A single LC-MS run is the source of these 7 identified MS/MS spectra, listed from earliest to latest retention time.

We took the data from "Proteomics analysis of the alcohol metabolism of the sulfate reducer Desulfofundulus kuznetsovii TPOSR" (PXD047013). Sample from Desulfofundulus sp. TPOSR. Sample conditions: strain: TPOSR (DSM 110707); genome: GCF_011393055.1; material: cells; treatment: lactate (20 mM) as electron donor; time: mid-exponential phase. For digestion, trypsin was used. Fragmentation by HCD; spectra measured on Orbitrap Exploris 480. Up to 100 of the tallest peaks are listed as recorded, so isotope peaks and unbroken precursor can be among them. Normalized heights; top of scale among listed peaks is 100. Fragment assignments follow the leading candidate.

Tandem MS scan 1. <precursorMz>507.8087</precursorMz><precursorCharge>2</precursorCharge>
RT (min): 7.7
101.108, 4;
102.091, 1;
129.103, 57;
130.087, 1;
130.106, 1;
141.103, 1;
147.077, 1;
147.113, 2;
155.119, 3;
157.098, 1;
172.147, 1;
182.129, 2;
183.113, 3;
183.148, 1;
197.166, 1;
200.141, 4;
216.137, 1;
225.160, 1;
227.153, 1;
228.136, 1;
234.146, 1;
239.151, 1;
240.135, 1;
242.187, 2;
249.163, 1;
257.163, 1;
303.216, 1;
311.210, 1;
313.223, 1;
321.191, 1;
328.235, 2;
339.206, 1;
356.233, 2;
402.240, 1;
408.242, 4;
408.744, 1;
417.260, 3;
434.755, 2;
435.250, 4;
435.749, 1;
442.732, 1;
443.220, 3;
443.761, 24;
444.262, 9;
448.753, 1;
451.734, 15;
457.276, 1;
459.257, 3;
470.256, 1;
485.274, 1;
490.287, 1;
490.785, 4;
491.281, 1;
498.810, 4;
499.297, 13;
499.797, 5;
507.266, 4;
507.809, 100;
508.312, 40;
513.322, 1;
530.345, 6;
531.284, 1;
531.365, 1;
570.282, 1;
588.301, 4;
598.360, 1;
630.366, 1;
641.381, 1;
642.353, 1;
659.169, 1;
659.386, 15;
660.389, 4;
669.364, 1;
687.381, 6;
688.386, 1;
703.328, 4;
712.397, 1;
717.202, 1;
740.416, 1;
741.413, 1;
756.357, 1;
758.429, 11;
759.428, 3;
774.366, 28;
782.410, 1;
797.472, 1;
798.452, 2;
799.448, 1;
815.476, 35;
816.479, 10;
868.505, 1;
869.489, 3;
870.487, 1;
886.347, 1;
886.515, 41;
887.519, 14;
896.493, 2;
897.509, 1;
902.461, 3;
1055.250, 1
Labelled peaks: 507.809 = parent(2+); 129.103 = y1-H2O; 886.515 = y8; 508.312 = parent(2+) M+1; 815.476 = y7; 443.761 = y8(2+); 659.386 = y5; 887.519 = y8 M+1; 499.297 = parent-NH3(2+); 816.479 = y7 M+1; 444.262 = y8(2+) M+1; 530.345 = y4; 499.797 = parent-NH3(2+) M+1; 200.141 = b2; 408.242 = y7(2+); 435.250 = y8-NH3(2+); 101.108 = a1; 660.389 = y5 M+1; 869.489 = y8-NH3; 417.260 = y3; 183.113 = b2-NH3; 434.755 = b8(2+); 328.235 = a4; 182.129 = b2-H2O; 356.233 = b4; 798.452 = y7-NH3; 147.113 = y1; 228.136 = int IN; 408.744 = y7(2+) M+1; 485.274 = b5; 130.106 = y1-H2O M+1; 435.749 = y8-NH3(2+) M+1; 868.505 = b8; 257.163 = b3; 339.206 = b4-NH3; 797.472 = y7-H2O; 130.087 = y1-NH3; 240.135 = b3-NH3; 157.098 = int GV; 641.381 = y5-H2O; 598.360 = b6; 303.216 = y2; 870.487 = y8-NH3 M+1; 172.147 = a2; 457.276 = a5; 321.191 = y5-H2O(2+); 642.353 = y5-NH3; 712.397 = b7; 513.322 = y4-NH3; 239.151 = b3-H2O
Potential peptides:
1. KAGVEINRK (confidence 99%)
Looks chimeric with: IKADEGPASK, 2+, precursor 508.28. Ions: 234.146 = y2; 242.187 = b2; 313.223 = b3; 402.240 = y4; 459.257 = y5; 588.301 = y6; 703.328 = y7; 774.366 = y8; 782.410 = b8; 902.461 = y9

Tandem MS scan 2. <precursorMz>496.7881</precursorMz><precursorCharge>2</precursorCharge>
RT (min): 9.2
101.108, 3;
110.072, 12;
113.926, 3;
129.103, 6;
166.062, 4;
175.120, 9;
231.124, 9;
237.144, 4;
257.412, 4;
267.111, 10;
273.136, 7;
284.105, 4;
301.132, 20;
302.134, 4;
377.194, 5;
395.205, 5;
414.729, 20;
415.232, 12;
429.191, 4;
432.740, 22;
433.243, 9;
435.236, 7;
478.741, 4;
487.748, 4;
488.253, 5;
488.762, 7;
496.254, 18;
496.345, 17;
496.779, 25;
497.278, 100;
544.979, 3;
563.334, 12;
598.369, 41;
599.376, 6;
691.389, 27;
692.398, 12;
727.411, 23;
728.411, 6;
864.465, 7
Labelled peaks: 598.369 = y6; 727.411 = y7; 432.740 = y8(2+); 110.072 = imm. H; 267.111 = int HE; 433.243 = y8(2+) M+1; 175.120 = y1; 864.465 = y8; 599.376 = y6 M+1; 728.411 = y7 M+1; 395.205 = b3; 377.194 = b3-H2O; 101.108 = a1
Potential peptides:
1. KHEPVGIGR (confidence 99%)

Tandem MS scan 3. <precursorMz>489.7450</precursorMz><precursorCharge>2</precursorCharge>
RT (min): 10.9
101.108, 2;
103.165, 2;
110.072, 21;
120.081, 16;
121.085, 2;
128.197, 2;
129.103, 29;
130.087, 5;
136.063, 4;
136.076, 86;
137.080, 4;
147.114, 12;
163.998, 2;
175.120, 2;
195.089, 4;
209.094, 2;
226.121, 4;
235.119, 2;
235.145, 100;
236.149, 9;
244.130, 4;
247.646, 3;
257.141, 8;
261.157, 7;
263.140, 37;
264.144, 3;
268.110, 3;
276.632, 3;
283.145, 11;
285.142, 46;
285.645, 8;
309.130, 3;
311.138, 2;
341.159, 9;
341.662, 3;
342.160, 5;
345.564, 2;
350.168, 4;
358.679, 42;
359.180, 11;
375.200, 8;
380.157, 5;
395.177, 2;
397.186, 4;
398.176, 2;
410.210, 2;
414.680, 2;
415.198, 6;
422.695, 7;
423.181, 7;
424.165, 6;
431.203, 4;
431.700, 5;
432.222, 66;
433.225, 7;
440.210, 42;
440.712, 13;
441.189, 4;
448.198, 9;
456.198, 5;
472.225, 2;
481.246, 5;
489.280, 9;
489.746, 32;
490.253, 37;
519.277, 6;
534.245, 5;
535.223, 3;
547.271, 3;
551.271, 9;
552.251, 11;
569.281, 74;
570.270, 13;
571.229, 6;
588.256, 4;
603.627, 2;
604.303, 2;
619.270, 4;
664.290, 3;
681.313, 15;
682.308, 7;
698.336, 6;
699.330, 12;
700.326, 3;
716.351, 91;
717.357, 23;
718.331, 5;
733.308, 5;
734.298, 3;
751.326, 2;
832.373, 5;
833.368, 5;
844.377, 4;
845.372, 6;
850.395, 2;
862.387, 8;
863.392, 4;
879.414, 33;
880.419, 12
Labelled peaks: 235.145 = a2; 716.351 = y6; 136.076 = imm. Y; 569.281 = y5; 432.222 = y4; 285.142 = y5(2+); 358.679 = y6(2+); 440.210 = y7(2+); 263.140 = b2; 879.414 = y7; 489.746 = parent(2+); 129.103 = y1-H2O; 717.357 = y6 M+1; 110.072 = imm. H; 120.081 = imm. F; 440.712 = y7(2+) M+1; 699.330 = y6-NH3; 147.114 = y1; 880.419 = y7 M+1; 552.251 = y5-NH3; 283.145 = int YF-CO; 359.180 = y6(2+) M+1; 448.198 = int YFH; 236.149 = a2 M+1; 862.387 = y7-NH3; 375.200 = y3; 285.645 = y5(2+) M+1; 433.225 = y4 M+1; 261.157 = y2; 519.277 = a4; 415.198 = y4-NH3; 130.087 = y1-NH3; 342.160 = int FHG; 832.373 = b7; 456.198 = int FHGN; 718.331 = b6; 431.700 = y7-NH3(2+); 137.080 = imm. Y M+1; 244.130 = y2-NH3; 195.089 = int HG; 863.392 = y7-NH3 M+1; 350.168 = y6-NH3(2+); 547.271 = b4; 309.130 = int HGN; 264.144 = b2 M+1; 276.632 = y5-NH3(2+); 101.108 = imm. K; 311.138 = int YF; 410.210 = b3; 121.085 = imm. F M+1
Potential peptides:
1. VYFHGNNK (confidence 99%)

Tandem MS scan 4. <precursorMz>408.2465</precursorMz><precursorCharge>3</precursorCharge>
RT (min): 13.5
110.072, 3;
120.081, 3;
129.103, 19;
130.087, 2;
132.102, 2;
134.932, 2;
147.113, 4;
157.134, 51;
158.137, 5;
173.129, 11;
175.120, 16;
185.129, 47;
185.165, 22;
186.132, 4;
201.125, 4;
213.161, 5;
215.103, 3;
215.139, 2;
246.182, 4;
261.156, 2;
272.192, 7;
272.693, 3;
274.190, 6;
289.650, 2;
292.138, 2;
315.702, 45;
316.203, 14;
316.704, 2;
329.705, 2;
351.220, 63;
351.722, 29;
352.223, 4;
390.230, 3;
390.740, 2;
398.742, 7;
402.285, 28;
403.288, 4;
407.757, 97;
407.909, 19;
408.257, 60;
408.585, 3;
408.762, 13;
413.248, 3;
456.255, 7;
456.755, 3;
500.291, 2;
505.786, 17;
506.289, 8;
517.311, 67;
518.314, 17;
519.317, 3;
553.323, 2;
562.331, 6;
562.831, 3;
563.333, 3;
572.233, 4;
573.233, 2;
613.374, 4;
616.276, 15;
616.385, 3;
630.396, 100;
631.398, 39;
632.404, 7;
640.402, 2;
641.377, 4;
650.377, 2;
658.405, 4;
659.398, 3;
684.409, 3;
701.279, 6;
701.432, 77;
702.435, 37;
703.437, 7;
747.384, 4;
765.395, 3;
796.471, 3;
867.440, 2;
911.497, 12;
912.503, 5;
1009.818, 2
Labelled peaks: 185.165 = a2; 129.103 = y1-H2O; 505.786 = y9(2+); 911.497 = y8; 506.289 = y9(2+) M+1; 456.255 = y8(2+); 398.742 = y7(2+); 562.331 = y10(2+); 213.161 = b2; 912.503 = y8 M+1; 147.113 = y1; 246.182 = y2; 390.230 = y7-NH3(2+); 563.333 = y10(2+) M+2; 562.831 = y10(2+) M+1; 110.072 = imm. H; 796.471 = y7; 456.755 = y8(2+) M+1; 130.087 = y1-NH3; 553.323 = y10-H2O(2+)
Potential peptides:
1. VIVDDGIKHVK (confidence 90%)

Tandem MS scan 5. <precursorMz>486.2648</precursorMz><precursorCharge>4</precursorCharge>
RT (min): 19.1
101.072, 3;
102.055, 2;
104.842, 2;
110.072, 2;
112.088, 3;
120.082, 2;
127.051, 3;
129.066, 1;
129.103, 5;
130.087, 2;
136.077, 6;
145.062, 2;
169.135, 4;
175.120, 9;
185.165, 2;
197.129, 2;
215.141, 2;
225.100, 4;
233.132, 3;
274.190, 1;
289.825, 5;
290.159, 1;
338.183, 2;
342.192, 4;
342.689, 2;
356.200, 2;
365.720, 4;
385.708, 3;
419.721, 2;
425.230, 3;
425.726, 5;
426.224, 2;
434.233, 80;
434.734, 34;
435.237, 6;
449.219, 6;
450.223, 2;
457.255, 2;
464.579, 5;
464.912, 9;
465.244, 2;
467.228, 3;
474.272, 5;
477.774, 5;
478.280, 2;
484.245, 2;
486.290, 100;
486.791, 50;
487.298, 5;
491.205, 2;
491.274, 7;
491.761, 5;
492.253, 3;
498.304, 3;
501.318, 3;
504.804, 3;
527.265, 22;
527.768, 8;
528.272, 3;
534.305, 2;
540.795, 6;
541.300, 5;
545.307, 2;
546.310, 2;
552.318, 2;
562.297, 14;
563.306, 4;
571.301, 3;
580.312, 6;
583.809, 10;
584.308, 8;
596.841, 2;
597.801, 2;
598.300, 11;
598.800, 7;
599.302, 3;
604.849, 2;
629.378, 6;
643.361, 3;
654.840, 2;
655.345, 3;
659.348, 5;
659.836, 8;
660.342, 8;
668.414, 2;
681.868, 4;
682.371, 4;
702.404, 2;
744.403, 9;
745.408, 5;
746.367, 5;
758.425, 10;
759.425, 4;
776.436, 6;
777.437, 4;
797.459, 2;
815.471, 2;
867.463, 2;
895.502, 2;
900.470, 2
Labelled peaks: 434.233 = y8(2+); 434.734 = y8(2+) M+1; 527.265 = y10(2+); 562.297 = b5-H2O; 758.425 = b7-H2O; 583.809 = y11(2+); 175.120 = y1; 584.308 = y11(2+) M+1; 527.768 = y10(2+) M+1; 580.312 = b5; 449.219 = b4-H2O; 435.237 = int SHLP; 776.436 = b7; 659.348 = b6-H2O; 425.726 = y8-NH3(2+); 289.825 = y8(3+); 681.868 = y13(2+); 169.135 = int PV-CO; 759.425 = b7-H2O M+1; 777.437 = b7 M+1; 682.371 = y13(2+) M+1; 225.100 = int SH; 342.192 = y6(2+); 385.708 = y7(2+); 528.272 = y10(2+) M+2; 425.230 = y8-H2O(2+); 467.228 = b4; 112.088 = imm. R-NH3; 546.310 = y5; 338.183 = int LSH; 426.224 = y8-NH3(2+) M+1; 215.141 = a2; 197.129 = int PV; 552.318 = a5; 867.463 = y8; 110.072 = imm. H; 450.223 = b4-H2O M+1; 102.055 = a1; 130.087 = y3(3+); 290.159 = y8(3+) M+1
Potential peptides:
1. ELSHLPVIADPSHGTGRR (confidence 99%)

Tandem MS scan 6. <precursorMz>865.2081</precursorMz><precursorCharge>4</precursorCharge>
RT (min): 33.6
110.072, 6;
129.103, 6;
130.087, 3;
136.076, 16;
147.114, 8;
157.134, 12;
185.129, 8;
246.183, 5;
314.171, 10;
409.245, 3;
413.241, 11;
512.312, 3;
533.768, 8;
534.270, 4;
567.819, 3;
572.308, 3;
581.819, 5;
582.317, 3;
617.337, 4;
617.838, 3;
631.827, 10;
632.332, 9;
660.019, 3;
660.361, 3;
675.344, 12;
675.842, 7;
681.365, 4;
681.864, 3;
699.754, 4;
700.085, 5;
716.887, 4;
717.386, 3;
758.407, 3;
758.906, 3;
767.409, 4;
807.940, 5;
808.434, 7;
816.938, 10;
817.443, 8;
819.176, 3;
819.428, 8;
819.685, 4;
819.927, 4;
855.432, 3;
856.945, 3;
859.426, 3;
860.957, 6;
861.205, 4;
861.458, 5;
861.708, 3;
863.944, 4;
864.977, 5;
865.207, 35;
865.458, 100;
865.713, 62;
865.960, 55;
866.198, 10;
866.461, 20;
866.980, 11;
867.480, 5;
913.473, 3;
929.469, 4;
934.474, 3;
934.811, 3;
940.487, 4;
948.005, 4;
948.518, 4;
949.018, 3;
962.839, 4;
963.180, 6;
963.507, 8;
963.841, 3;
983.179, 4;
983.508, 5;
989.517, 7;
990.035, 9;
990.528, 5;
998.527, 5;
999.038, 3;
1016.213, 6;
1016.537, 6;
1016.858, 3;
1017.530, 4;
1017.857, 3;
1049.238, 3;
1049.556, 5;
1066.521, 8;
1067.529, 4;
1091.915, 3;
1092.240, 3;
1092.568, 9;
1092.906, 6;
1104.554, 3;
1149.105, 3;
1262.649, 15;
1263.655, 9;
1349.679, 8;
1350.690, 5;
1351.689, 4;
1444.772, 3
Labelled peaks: 865.458 = parent(4+) M+1; 865.713 = parent(4+) M+2; 865.960 = parent(4+) M+3; 865.207 = parent(4+); 136.076 = imm. Y; 1262.649 = y10; 157.134 = a2; 675.344 = y11(2+); 413.241 = b4; 631.827 = y10(2+); 816.938 = b16(2+); 314.171 = b3; 1263.655 = y10 M+1; 1092.568 = y29(3+) M+2; 632.332 = y10(2+) M+1; 990.035 = b19-NH3(2+); 1349.679 = y11; 533.768 = y8(2+); 185.129 = b2; 147.114 = y1; 963.507 = b27(3+) M+2; 1066.521 = y8; 819.428 = y29(4+) M+1; 817.443 = b16(2+) M+1; 989.517 = b19-H2O(2+); 808.434 = b16-NH3(2+); 675.842 = y11(2+) M+1; 860.957 = parent-NH3(4+); 1092.906 = y29(3+) M+3; 110.072 = imm. H; 129.103 = y1-H2O; 963.180 = b27(3+) M+1; 990.528 = b19-NH3(2+) M+1; 1350.690 = y11 M+1; 246.183 = y2; 807.940 = b16-H2O(2+); 998.527 = b19(2+); 581.819 = b11(2+); 861.458 = parent-NH3(4+) M+2; 1351.689 = y11 M+2; 534.270 = y8(2+) M+1; 861.205 = parent-NH3(4+) M+1; 767.409 = b15(2+); 1067.529 = y8 M+1; 929.469 = y7; 948.005 = b18(2+); 716.887 = b14(2+); 681.365 = b13(2+); 962.839 = b27(3+); 819.685 = y29(4+) M+2; 617.337 = b12(2+); 681.864 = b13(2+) M+1; 758.906 = b15-NH3(2+); 819.176 = y29(4+); 1104.554 = b30(3+); 717.386 = b14(2+) M+1; 1092.240 = y29(3+) M+1; 758.407 = b15-H2O(2+); 512.312 = b5; 582.317 = b11(2+) M+1; 913.473 = y15(2+); 1444.772 = y12-H2O; 963.841 = b27(3+) M+3; 861.708 = parent-NH3(4+) M+3; 617.838 = b12(2+) M+1; 572.308 = y4; 855.432 = y14-NH3(2+); 409.245 = y3; 1091.915 = y29(3+); 130.087 = y1-NH3
Potential peptides:
1. AIEVVKQEGAHAQATVVYTISPVHDLEYYVK (confidence 99%)

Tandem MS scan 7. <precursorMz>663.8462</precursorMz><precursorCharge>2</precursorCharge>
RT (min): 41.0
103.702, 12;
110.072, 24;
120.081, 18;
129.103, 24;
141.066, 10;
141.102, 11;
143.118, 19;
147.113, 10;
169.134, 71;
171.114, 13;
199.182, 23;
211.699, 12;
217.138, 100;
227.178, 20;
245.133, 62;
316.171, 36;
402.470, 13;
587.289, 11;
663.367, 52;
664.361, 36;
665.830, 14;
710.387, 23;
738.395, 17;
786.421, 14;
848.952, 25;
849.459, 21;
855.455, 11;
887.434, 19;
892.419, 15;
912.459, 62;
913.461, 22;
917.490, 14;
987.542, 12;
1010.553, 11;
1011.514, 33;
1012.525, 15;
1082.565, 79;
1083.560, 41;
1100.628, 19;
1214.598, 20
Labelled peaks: 217.138 = a2; 1082.565 = y10; 245.133 = b2; 912.459 = y8; 1083.560 = y10 M+1; 316.171 = b3; 1011.514 = y9; 129.103 = y1-H2O; 710.387 = y6; 913.461 = y8 M+1; 143.118 = int AV-CO; 120.081 = imm. F; 1012.525 = y9 M+1; 171.114 = int AV; 147.113 = y1
Potential peptides:
1. IMAVSDMFTALK (confidence 90%)